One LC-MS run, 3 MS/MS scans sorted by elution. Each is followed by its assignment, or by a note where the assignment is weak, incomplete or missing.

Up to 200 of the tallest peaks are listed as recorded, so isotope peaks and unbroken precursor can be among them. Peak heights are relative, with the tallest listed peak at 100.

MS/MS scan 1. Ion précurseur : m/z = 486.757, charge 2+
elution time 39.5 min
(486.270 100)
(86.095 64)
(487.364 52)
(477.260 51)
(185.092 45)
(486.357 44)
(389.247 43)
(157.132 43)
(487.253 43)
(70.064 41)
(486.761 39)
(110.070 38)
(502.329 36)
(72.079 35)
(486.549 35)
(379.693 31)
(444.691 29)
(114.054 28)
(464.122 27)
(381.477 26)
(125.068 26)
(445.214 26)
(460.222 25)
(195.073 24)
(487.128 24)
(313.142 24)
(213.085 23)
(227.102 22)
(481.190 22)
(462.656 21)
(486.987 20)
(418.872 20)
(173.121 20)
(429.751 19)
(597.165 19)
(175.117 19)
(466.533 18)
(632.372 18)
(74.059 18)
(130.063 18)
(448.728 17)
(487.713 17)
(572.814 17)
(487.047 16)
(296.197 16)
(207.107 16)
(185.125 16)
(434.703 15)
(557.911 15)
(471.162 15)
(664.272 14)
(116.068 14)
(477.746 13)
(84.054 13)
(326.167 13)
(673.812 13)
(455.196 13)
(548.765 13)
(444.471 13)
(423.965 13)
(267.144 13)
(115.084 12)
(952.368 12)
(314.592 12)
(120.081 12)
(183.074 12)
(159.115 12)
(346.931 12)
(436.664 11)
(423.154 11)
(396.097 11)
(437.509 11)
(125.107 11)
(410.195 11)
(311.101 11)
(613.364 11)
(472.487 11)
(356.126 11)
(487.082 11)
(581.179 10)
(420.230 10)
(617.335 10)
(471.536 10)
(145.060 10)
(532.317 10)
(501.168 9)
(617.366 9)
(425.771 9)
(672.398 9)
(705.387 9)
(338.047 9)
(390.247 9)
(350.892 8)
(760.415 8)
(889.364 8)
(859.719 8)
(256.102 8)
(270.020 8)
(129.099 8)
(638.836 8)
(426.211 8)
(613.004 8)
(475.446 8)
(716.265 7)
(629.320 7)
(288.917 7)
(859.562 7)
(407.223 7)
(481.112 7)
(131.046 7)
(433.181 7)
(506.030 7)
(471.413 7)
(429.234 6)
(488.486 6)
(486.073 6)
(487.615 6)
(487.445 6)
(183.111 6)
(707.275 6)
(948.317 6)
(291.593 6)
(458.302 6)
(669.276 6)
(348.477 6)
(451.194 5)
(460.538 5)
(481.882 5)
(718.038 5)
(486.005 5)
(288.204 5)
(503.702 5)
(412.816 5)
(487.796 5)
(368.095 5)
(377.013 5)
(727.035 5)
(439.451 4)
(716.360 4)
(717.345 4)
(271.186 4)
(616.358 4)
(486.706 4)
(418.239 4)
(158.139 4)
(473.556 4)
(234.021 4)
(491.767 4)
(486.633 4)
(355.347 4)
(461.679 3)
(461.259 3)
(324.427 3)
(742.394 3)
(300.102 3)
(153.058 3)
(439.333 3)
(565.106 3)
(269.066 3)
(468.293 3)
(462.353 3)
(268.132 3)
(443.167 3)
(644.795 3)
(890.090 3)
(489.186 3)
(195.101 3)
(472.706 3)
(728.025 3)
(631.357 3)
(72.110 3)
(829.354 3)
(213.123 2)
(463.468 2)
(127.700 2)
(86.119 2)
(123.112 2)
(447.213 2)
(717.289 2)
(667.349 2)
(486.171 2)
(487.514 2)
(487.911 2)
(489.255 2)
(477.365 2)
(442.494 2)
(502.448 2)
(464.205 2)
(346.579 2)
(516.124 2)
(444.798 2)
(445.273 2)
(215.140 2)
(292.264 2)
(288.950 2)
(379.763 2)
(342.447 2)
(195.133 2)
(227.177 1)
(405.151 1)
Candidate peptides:
1) DPEEITLR [possible]
Ion assignments: y1 +R at 175.117, y3 +TL at 389.247, y4 +I at 502.329, y6 +EE at 760.415, y7++ +P at 429.234, b2 +DP at 213.085, b4 +EE at 471.162, y5-H2O at 613.364, y6-H2O at 742.394, y7-H2O++ at 420.230, b2-H2O at 195.073, a2 at 185.092, p-H2O++ at 477.746, immonium P at 70.064, immonium T at 74.059, immonium L/I at 86.095, y3 isotope at 390.247

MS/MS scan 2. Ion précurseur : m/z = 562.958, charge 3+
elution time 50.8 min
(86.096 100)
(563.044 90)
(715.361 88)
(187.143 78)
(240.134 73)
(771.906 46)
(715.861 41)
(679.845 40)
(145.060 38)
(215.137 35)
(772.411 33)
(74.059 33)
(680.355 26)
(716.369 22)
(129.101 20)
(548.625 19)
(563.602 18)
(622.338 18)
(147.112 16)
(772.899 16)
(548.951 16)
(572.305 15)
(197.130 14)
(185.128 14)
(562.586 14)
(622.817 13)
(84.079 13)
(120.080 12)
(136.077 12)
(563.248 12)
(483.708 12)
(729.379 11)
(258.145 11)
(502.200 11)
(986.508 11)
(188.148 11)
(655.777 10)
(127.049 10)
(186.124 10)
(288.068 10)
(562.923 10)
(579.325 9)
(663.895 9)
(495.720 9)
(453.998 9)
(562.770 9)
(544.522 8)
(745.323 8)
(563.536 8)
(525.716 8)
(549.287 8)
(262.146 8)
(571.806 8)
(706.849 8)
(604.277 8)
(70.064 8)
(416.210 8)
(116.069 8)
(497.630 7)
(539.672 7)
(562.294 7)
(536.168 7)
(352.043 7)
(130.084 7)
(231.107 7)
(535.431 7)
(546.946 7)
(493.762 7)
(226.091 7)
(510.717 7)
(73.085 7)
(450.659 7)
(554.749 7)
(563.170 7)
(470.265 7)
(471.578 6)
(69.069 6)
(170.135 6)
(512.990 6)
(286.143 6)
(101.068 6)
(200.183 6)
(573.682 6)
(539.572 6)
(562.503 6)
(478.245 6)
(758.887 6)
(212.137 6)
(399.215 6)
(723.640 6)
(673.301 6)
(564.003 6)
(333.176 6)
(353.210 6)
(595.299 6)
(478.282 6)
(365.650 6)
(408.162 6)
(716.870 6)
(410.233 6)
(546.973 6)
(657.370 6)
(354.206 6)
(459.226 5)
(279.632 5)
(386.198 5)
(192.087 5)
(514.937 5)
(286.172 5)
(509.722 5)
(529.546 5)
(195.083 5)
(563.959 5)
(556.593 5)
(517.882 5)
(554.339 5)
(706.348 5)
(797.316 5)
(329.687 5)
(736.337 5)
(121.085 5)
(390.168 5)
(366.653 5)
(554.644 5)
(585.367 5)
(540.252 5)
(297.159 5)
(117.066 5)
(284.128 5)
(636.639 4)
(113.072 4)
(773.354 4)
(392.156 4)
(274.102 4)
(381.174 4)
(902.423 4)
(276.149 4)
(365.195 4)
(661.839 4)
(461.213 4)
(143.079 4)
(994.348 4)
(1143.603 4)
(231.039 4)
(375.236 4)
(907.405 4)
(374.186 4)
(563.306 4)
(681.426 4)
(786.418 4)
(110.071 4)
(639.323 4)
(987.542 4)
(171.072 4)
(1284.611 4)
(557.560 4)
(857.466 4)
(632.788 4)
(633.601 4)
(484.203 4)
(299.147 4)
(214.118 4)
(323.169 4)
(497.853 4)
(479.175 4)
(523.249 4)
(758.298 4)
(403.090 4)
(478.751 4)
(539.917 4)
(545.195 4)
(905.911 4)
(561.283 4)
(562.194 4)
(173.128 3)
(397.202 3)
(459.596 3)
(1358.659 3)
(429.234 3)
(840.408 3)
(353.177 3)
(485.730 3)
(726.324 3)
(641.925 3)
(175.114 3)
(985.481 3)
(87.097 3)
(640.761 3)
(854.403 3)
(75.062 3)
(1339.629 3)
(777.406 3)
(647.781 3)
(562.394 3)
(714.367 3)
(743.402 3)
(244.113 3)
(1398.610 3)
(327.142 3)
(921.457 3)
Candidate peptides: no reliable match

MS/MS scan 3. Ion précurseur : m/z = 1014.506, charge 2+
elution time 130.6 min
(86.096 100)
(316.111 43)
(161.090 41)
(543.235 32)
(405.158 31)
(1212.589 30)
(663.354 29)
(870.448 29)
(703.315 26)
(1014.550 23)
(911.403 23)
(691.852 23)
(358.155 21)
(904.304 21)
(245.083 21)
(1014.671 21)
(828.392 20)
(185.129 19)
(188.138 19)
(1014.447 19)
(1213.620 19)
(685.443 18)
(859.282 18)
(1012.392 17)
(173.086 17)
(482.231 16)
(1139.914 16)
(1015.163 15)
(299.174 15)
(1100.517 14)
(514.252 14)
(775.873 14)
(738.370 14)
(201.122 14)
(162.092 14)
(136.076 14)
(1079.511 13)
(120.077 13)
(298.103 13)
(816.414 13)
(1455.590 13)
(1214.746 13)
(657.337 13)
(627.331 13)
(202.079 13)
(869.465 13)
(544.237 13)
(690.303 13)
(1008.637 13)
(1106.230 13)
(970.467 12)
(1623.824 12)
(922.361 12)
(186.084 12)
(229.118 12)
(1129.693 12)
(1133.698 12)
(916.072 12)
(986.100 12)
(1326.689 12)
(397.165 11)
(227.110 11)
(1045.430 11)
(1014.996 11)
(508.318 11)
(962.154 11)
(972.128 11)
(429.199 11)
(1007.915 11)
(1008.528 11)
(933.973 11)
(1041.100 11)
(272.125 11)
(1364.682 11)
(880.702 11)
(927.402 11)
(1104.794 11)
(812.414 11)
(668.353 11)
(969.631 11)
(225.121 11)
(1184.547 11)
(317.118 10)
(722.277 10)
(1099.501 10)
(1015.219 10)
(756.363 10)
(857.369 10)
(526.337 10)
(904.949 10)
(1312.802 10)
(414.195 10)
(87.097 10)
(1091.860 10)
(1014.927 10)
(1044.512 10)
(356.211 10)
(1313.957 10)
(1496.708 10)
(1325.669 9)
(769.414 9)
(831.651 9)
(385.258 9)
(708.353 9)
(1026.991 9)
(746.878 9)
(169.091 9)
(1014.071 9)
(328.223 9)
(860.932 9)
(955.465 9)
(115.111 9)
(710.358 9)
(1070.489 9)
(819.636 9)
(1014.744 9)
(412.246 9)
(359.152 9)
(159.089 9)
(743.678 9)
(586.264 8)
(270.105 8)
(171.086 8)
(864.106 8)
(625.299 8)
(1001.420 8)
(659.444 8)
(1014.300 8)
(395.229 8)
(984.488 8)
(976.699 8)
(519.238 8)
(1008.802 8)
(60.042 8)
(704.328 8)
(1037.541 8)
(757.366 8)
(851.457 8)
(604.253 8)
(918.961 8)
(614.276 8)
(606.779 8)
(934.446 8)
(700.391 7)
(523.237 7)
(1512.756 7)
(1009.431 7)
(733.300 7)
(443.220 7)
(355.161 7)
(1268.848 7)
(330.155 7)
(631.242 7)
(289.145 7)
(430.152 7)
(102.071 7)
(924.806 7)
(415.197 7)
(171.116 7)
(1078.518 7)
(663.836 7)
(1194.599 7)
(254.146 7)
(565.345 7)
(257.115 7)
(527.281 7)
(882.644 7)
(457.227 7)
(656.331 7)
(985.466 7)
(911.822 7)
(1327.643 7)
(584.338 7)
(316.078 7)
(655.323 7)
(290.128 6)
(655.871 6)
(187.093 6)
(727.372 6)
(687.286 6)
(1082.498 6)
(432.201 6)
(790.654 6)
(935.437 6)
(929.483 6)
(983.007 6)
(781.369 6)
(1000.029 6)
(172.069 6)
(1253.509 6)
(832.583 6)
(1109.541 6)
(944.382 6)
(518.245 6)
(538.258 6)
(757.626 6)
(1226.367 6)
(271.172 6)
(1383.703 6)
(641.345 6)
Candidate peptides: unknown

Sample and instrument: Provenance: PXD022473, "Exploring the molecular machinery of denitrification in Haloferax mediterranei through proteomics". The material is from Haloferax mediterranei ATCC 33500. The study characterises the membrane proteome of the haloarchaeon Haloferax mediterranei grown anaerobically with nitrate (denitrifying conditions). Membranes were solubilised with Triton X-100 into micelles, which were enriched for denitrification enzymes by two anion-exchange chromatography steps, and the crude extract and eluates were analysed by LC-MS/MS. Proteins were subjected to digestion with trypsin. Dissociation method: CID.